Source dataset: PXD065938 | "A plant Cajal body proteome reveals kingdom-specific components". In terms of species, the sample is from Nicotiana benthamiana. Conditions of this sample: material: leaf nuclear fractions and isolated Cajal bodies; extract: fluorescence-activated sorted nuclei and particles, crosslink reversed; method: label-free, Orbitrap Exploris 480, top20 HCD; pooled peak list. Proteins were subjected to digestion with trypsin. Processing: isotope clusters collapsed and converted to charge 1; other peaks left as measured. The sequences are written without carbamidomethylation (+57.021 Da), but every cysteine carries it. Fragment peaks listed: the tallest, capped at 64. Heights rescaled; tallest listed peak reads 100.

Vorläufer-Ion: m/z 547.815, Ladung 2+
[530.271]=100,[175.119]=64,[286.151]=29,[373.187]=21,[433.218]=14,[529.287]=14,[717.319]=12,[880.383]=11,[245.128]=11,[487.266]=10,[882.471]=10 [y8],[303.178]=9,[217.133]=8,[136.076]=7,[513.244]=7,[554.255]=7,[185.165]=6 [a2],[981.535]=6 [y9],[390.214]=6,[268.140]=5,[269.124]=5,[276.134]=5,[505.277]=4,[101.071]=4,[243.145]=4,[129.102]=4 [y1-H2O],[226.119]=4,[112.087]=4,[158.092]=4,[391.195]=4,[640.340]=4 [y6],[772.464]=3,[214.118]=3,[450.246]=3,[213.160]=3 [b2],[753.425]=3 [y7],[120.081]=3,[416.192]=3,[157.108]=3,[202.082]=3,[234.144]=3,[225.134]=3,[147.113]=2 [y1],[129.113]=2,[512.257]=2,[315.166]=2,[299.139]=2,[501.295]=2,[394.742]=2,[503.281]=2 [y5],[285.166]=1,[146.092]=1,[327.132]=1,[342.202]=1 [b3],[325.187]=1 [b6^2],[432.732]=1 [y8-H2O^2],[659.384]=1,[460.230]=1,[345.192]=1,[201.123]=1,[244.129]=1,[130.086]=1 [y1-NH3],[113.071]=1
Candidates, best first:
* IVEIHGEGLK [90%]
Mods: none
Formula: C49H83N13O15
Calculated monoisotopic mass: 1093.6132 Da
Matched intensity: 10%
Backbone bonds with an ion: 7 of 9
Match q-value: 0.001
Residues whose order the peaks leave open: E7-L9